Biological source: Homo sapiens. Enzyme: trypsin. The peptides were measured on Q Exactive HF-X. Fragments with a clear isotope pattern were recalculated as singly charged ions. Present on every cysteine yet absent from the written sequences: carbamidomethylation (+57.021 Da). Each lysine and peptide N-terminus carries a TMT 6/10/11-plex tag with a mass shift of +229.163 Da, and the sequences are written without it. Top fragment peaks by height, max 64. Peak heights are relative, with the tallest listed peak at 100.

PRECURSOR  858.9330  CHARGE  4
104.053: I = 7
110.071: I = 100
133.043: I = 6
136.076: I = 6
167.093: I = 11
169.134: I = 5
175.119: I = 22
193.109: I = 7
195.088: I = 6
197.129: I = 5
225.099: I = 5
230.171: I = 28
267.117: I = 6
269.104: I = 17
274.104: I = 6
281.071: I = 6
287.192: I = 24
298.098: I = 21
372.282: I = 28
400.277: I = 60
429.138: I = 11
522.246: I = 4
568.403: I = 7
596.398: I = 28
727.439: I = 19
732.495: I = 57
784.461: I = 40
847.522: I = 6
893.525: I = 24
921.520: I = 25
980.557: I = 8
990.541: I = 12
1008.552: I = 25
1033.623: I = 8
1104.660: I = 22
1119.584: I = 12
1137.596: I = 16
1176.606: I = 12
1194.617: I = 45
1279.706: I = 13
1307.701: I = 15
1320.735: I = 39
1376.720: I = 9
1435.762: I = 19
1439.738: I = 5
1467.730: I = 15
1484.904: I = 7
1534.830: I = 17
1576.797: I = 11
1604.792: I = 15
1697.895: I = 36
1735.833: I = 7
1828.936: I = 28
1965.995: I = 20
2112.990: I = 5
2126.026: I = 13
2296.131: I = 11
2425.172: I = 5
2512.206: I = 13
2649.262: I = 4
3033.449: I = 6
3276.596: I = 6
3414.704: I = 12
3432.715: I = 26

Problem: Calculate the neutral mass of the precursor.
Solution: The calculation (m/z − 1.00728) × 4 returns 3431.703 Da.

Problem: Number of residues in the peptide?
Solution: The peptide is 27 residues long.

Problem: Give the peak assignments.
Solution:
ion	m/z
y1+ +R	175.119
y4+ +KVT	732.495
y5+ +D	847.522
y7+ +SV	1033.623
y8+ +A	1104.660
y10+ +SE	1320.735
y11+ +D	1435.762
y12+ +V	1534.830
y13+ +Y	1697.895
y14+ +M	1828.936
y15+ +H	1965.995
y16+ +C	2126.026
y18+ +GI	2296.131
y19+ +E	2425.172
y20+ +S	2512.206
y21+ +H	2649.262
y25+	3033.449
b1+ +G	287.192
b2+ +I	400.277
b4+ +PV	596.398
b5+ +M	727.439
b6+ +G	784.461
b7+ +H	921.520
b8+ +S	1008.552
b9+ +E	1137.596
b10+ +G	1194.617
b11+ +I	1307.701
b12+ +C	1467.730
b13+ +H	1604.792
b14+ +M	1735.833
b17+ +YVD	2112.990
b8-H2O+	990.541
b9-H2O+	1119.584
b10-H2O+	1176.606
a2+	372.282
a4+	568.403
a7+	893.525
a8+	980.557
a11+	1279.706
a12+	1439.738
a13+	1576.797
precursor+	3432.715
GH-CO internal	167.093
PV-CO internal	169.134
GH internal	195.088
PV internal	197.129
HS internal	225.099
SEG internal	274.104
CH internal	298.098
CHM internal	429.138
Imm-M	104.053
Imm-H	110.071
Imm-C(cam)	133.043
Imm-Y	136.076
cleaved tag	230.171

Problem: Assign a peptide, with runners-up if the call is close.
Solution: {"GIPVMGHSEGICHMYVDSEASVDKVTR": "firm, 99%"}

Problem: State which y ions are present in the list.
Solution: y1, y4, y5, y7, y8, y10, y11, y12, y13, y14, y15, y16, y18, y19, y20, y21 and y25.